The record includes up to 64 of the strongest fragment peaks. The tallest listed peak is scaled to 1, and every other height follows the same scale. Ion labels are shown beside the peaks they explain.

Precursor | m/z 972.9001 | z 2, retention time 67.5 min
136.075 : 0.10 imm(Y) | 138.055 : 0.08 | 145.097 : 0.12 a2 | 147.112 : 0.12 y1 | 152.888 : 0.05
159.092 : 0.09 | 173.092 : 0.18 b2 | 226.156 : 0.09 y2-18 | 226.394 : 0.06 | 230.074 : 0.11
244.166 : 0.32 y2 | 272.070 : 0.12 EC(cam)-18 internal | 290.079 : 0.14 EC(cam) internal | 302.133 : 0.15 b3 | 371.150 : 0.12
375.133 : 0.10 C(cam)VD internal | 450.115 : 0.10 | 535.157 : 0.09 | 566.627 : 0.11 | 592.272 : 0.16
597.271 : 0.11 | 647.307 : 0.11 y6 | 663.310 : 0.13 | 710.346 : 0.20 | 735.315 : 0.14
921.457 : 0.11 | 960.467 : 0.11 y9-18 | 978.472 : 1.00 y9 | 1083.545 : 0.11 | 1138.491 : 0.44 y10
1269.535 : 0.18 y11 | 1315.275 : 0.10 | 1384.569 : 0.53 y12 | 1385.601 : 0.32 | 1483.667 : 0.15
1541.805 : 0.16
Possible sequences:
1. TAEC(cam)VDMC(cam)PAYC(cam)AATPK [near certain, 99%]
Mods: carbamidomethylation on C4, carbamidomethylation on C8 and carbamidomethylation on C12; Theoretical neutral mass: 1943.7886 Da; Error: -1.5 ppm; Backbone bonds with an ion: 9 of 16; Protein match: Tyrosine-protein kinase receptor (MEDL_51468, A0A8S3TYS2); Observed mass: 1943.786 Da; Order not fixed by the main ion series: T1-A2, C4-V5, P9-Y11, C12-T15

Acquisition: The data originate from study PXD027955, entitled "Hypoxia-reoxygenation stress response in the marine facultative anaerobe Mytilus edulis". The sample comes from Mytilus edulis. Protease for the digest: trypsin. Instrument of acquisition: Q Exactive.